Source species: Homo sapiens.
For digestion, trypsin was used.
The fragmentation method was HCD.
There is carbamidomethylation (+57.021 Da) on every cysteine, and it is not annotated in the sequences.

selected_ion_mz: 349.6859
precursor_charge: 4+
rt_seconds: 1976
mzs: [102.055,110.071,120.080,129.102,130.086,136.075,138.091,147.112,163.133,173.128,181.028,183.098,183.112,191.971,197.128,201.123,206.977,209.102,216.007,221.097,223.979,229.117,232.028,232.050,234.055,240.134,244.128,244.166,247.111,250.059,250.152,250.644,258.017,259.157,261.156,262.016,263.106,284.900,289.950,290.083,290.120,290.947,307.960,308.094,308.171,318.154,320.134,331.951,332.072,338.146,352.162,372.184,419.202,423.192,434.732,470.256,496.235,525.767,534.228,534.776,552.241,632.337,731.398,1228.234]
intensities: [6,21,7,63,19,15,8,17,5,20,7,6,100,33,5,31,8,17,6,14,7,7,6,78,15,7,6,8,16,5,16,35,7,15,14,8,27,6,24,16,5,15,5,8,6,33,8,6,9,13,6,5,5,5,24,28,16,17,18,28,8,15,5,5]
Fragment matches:
a1	102.055
imm H	110.071
y1-18	129.102
y1-17	130.086
y1	147.112
a2	201.123
b2	229.117
y2-17	244.128
y4-17^2+	250.644
y4^2+	259.157
y2	261.156
internal AHV	308.171
internal EAH-18	320.134
internal EAH	338.146
internal HVD	352.162
internal DQK	372.184
y7^2+	434.732
y8^2+	470.256
y9-18^2+	525.767
y9^2+	534.776
y5	632.337
y6	731.398
Peptide candidates: {"EVVEAHVDQKNK": 0.99}
Modified residues: none | Molecular formula: C59H98N18O21 | Precursor mass error: -0.6 ppm | Matched intensity: 38% | Protein: Glutamine amidotransferase-like class 1 domain-containing protein 3, mitochondrial (GATD3, P0DPI2) | Location: 224-235 | Species: Homo sapiens | Neutral mass: 1394.714 Da | Residues whose order the peaks leave open: E1-V2, Q9-K10